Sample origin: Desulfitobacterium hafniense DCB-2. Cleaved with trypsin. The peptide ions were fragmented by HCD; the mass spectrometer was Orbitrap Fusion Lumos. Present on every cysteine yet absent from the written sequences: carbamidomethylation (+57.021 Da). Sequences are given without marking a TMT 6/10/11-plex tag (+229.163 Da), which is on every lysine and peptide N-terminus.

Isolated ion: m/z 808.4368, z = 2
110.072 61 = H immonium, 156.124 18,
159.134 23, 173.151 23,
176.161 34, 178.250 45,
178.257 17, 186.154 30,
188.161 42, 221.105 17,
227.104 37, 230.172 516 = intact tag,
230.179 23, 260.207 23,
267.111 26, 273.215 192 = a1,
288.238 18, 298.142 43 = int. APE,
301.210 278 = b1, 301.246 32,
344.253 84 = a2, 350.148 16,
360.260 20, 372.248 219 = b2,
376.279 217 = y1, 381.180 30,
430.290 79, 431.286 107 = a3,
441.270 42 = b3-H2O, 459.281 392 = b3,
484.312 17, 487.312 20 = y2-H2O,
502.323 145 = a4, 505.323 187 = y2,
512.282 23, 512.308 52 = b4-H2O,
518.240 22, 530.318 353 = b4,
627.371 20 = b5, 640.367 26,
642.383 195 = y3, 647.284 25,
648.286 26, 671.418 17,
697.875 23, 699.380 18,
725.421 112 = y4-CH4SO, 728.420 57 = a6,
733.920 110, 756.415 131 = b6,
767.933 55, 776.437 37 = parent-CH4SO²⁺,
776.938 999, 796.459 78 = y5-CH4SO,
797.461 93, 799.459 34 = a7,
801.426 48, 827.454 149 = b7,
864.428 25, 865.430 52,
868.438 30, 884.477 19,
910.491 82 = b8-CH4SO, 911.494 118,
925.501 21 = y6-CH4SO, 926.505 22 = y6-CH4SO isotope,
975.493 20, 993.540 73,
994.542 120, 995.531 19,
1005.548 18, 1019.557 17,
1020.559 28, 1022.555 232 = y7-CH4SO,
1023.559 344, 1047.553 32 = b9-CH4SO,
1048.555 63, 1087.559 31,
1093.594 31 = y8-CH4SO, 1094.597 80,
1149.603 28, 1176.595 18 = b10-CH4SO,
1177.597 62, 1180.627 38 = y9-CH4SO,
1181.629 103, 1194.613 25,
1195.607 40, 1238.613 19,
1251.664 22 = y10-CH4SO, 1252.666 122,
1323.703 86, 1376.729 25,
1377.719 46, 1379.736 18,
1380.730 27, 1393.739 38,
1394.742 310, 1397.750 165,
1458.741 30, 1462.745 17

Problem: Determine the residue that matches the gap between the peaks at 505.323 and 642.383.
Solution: The gap equals 137.060 and corresponds to histidine (H), which has a residue mass of 137.059.

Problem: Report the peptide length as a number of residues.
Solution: 11 amino acid residues.

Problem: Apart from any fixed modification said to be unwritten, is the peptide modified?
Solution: Yes, record oxidation on M8.

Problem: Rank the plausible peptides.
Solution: {"AASAPEAM(ox)HEK": "98%"}

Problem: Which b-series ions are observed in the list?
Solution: b1, b2, b3, b4, b5, b6 and b7.

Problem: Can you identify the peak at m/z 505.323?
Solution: Peak at m/z 505.323, assigned y2: the last 2 residues (EK), charge 1+.

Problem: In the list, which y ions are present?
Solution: y1, y2 and y3.

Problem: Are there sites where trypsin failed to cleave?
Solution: None present.